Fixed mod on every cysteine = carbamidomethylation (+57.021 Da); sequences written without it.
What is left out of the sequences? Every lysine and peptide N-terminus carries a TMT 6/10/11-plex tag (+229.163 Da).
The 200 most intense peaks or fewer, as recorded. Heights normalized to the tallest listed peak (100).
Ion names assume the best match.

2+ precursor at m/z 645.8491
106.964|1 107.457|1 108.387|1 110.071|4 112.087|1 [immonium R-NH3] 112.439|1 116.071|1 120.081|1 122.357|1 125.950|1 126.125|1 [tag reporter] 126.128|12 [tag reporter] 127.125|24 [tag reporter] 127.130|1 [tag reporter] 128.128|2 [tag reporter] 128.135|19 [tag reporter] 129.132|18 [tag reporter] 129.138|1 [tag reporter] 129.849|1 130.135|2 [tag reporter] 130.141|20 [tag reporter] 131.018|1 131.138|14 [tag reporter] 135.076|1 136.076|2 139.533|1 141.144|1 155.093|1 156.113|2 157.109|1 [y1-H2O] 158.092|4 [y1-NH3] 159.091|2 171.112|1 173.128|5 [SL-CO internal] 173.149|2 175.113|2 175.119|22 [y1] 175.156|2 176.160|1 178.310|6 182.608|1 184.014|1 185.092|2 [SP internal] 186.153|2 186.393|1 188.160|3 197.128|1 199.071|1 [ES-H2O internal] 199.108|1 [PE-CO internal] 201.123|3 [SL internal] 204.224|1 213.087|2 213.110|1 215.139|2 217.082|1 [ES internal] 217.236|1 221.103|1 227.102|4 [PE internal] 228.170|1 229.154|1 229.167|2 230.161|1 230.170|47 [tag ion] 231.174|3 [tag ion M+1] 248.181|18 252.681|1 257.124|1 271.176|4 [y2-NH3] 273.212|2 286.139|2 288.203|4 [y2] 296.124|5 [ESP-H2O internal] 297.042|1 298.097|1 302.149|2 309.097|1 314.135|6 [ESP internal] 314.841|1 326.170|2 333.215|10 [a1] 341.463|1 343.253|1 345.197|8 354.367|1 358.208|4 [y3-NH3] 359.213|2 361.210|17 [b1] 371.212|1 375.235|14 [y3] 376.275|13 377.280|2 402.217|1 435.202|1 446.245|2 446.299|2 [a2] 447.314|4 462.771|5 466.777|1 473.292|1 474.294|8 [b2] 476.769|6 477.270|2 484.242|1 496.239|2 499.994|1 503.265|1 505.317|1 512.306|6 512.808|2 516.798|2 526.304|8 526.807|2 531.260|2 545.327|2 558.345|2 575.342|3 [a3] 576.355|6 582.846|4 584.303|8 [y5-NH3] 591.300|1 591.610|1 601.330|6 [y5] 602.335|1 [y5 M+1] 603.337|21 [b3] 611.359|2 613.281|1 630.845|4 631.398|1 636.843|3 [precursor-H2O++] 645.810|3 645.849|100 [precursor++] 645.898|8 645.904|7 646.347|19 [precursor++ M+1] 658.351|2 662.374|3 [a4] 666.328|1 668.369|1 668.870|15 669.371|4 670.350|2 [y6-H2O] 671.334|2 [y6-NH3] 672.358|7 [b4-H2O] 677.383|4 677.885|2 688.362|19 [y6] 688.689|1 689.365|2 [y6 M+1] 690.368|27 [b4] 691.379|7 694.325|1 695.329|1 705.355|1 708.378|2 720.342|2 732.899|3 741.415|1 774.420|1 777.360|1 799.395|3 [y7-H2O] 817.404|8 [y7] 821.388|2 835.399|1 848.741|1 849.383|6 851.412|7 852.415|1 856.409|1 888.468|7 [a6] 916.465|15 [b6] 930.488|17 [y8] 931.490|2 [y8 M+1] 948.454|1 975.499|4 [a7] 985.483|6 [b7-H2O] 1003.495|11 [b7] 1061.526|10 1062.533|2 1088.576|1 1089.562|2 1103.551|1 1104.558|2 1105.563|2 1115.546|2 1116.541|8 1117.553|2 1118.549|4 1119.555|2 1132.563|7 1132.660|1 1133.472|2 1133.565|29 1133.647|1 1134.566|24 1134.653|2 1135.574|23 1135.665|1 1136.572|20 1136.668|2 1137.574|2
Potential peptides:
#1 MLESPESLR [high, 99%]
Modifications: only the fixed ones | Elemental formula: C52[13C]4H96N13[15N]O18S | Matched intensity: 57% | Bonds covered: 7 of 8 | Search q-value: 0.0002 | Neutral mass: 1289.684 Da | Termini: one end was not made by the enzyme | Residues whose order the peaks leave open: P5-E6

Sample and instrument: The sample comes from Mus musculus. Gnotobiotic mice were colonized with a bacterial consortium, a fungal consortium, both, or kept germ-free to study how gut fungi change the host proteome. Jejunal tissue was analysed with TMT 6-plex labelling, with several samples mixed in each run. Experimental condition: material: jejunal tissue. Proteins were digested with trypsin. Instrument = Orbitrap Fusion Lumos; fragmentation = HCD.